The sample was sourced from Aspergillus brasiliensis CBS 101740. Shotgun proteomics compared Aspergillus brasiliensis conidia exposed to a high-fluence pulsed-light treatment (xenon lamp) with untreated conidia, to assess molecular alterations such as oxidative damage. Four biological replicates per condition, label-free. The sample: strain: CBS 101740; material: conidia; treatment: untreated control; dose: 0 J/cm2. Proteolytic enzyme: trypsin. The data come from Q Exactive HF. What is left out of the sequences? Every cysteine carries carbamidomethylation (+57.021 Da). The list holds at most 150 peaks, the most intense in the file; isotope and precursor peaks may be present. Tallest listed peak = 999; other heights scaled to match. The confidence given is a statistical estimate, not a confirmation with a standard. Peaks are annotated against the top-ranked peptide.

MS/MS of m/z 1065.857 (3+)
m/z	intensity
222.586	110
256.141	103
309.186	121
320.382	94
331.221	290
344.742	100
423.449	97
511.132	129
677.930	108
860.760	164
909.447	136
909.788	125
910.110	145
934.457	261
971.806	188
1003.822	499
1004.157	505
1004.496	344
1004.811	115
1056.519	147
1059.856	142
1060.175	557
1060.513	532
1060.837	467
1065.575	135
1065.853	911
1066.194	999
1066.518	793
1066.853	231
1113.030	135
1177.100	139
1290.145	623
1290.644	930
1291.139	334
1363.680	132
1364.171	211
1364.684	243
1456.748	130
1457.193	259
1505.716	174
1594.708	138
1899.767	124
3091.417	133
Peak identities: [(331.221, "y2 +RR"), (1056.519, "y19²⁺"), (1177.100, "y21²⁺ +KL"), (1290.145, "y23²⁺ +PE"), (1363.680, "y24²⁺ +F"), (1003.822, "y27³⁺ +PGE"), (256.141, "a2"), (1059.856, "p-H2O³⁺"), (1060.175, "p-NH3³⁺"), (1065.853, "p³⁺"), (1004.157, "y27³⁺+i"), (1004.496, "y27³⁺+2i"), (1060.513, "p-NH3³⁺+i"), (1066.194, "p³⁺+i"), (1290.644, "y23²⁺+i"), (1291.139, "y23²⁺+2i"), (1364.171, "y24²⁺+i")]
Proposed peptides: {"WPGEFPEKLEDAVEELHVSGQFAPGDRR": "high, 90%"}
Chemical formula: C143H211N39O45
Calculated monoisotopic mass: 3194.5421 Da
Backbone bonds with an ion: 6 of 27
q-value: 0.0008
Precursor neutral mass: 3194.549 Da